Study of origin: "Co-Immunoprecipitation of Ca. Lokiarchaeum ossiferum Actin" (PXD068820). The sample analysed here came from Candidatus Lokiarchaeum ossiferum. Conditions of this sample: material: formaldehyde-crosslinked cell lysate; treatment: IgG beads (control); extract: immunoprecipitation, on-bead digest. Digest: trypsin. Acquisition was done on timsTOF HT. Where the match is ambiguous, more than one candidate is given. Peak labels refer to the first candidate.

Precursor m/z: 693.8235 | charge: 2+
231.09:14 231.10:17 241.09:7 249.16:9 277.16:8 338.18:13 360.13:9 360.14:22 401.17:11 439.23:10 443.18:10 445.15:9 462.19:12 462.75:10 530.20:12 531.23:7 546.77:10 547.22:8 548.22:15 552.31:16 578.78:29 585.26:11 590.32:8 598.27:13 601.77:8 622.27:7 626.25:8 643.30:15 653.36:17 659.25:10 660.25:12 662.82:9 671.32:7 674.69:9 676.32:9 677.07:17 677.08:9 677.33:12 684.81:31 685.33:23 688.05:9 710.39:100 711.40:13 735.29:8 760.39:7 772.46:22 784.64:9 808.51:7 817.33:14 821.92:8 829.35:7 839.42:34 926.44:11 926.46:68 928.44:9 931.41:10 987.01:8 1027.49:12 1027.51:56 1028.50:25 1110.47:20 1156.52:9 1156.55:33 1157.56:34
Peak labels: 338.18 y2; 439.23 y3; 552.31 y4; 653.36 y5; 710.39 y6; 839.42 y7; 926.46 y8; 1027.51 y9; 1156.55 y10; 578.78 y10^2; 643.30 y11^2; 231.10 b2; 360.14 b3; 548.22 b5; 443.18 b4-H2O; 530.20 b5-H2O; 659.25 b6-H2O; 817.33 b8-H2O; 684.81 precursor-H2O^2; 1157.56 y10 13C
Call: TEETSEGTLTYR
Confidence: almost certain, 99%
PTMs: none
Theoretical neutral mass: 1385.6311 Da
Precursor mass error: +1.0 ppm
Matched intensity: 54%
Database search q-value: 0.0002
From protein: MaoC-like domain-containing protein (NEF87_004363, A0ABY6HXH3)
Protein's organism: Candidatus Lokiarchaeum
Neutral mass: 1385.632 Da
Stretches of unproven order: Y11-R12